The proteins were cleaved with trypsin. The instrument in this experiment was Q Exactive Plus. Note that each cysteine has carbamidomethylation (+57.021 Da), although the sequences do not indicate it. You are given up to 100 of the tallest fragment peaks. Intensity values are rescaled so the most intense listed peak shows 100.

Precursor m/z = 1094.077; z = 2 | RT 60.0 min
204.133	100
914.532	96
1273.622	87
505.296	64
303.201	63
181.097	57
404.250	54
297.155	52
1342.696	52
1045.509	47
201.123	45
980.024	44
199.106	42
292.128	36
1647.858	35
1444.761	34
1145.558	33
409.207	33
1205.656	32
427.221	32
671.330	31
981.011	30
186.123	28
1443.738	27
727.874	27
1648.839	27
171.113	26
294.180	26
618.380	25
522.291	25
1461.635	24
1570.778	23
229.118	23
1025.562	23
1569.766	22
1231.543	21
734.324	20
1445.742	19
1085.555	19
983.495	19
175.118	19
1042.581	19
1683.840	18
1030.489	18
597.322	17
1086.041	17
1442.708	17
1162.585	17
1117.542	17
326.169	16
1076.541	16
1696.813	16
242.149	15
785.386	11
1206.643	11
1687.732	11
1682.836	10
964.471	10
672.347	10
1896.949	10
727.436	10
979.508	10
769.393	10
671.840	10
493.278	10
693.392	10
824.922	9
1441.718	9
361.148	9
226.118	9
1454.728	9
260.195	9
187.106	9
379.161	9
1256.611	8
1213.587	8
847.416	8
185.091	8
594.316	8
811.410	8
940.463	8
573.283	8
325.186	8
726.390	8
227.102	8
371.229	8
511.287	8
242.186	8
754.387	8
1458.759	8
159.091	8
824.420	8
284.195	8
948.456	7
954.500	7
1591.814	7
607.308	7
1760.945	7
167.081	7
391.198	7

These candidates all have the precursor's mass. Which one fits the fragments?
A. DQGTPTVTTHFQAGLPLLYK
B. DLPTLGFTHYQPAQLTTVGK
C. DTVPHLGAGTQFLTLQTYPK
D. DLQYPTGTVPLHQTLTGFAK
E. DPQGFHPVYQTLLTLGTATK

The answer is DLPTLGFTHYQPAQLTTVGK, option B. The number of matched b and y ions is 0 for A, 25 for B, 0 for C, 2 for D and 0 for E.

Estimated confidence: 99%
Interpreted peaks:
204.133	y2
303.201	y3
404.250	y4
505.296	y5
618.380	y6
914.532	y9
1042.581	y10
1205.656	y11
1342.696	y12
1443.738	y13
1647.858	y15
824.420	y15(2+)
1760.945	y16
980.024	y18(2+)
229.118	b2
326.169	b3
427.221	b4
597.322	b6
1145.558	b10
573.283	b10(2+)
1273.622	b11
1441.718	b13
1569.766	b14
785.386	b14(2+)
1682.836	b15
186.123	y2-18
187.106	y2-17
1025.562	y10-17
594.316	y11-18(2+)
409.207	b4-18
522.291	b5-18
726.390	b7-18
964.471	b9-18
1256.611	b11-17
983.495	b18-18(2+)
201.123	a2
1085.555	precursor-17(2+)
171.113	LG internal
181.097	PT-18 internal
199.106	PT internal
226.118	QP internal
242.149	QL internal
292.128	YQ internal
297.155	QPA internal
511.287	PAQLT internal
824.922	y15(2+) M+1
1570.778	b14 M+1
1683.840	b15 M+1